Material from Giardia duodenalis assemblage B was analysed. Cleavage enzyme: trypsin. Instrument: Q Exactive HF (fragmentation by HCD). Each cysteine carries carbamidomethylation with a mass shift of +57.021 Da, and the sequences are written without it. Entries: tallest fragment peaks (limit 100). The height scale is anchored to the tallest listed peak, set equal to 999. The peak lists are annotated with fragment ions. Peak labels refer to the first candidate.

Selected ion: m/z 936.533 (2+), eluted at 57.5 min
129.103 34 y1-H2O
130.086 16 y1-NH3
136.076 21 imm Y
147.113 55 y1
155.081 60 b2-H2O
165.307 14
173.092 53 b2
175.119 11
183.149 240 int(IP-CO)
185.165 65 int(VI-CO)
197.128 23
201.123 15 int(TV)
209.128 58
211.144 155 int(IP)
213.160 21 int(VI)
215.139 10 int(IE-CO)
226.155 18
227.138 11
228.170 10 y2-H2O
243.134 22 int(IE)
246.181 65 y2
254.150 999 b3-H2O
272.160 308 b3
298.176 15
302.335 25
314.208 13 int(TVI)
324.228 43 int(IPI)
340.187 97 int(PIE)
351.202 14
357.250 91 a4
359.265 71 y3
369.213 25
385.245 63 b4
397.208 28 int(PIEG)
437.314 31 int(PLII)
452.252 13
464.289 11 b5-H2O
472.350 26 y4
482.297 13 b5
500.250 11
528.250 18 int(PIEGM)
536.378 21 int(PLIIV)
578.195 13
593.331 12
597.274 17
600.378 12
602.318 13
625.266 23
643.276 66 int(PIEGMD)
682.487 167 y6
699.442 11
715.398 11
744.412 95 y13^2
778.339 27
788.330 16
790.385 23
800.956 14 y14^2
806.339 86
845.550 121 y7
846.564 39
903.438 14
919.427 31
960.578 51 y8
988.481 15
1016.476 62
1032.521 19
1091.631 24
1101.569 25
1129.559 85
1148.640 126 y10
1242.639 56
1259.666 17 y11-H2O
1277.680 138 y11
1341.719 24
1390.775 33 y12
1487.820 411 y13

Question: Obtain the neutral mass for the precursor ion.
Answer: The value is 1871.051 Da, the product of (m/z − 1.00728) and 2.

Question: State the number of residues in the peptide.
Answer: 17 residues long.

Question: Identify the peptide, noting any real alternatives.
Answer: ATVIPIEGMDYPLIIVK
Est. probability: 0.99
Alternative assignments: -